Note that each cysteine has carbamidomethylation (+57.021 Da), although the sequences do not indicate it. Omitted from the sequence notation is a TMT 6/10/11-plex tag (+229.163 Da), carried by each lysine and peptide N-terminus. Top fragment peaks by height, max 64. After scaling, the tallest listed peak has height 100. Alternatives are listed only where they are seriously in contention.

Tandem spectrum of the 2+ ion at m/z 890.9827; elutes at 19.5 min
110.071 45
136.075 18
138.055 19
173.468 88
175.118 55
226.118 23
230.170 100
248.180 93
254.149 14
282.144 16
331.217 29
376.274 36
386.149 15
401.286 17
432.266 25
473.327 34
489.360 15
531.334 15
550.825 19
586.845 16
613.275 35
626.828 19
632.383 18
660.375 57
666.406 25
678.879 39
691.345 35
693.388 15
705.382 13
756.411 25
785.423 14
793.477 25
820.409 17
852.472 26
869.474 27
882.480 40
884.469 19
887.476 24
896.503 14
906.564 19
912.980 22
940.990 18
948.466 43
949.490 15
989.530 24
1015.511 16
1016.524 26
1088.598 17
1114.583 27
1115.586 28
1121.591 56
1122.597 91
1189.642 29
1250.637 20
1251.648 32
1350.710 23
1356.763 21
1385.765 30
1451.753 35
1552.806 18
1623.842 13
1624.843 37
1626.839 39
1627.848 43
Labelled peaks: 175.118 (y1 +R); 401.286 (y3 +LI); 1121.591 (y9); 1250.637 (y10 +E); 331.217 (b1 +T); 432.266 (b2 +T); 531.334 (b3 +V); 660.375 (b4 +E); 1015.511 (b7 +PEE); 1114.583 (b8 +V); 1251.648 (b9 +H); 632.383 (a4); 882.480 (p-NH3²⁺); 110.071 (Imm-H); 230.170 (whole tag); 1115.586 (b8 isotope)
Top hit: TTVEPEEVHELIR (99%)
Formula: C75[13C]4H130N19[15N]O26
Theoretical neutral mass: 1779.9570 Da
Mass error: -3.4 ppm
Bonds covered: 9 of 12
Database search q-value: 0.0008
Species: Chaetomium thermophilum
Measured neutral mass: 1779.951 Da

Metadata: The sample was prepared from Thermochaetoides thermophila. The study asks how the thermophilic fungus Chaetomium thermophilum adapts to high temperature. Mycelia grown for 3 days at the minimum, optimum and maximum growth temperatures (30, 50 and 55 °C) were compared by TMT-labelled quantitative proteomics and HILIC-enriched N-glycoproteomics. Experimental condition: strain: CGMCC 3.17990; material: mycelium; medium: CCM medium; time: 3 days growth; temperature: 30, 50 and 55 °C mixed in one TMT set; fraction: 4. Digestion of the proteins employed trypsin. Instrument: Q Exactive Plus, HCD.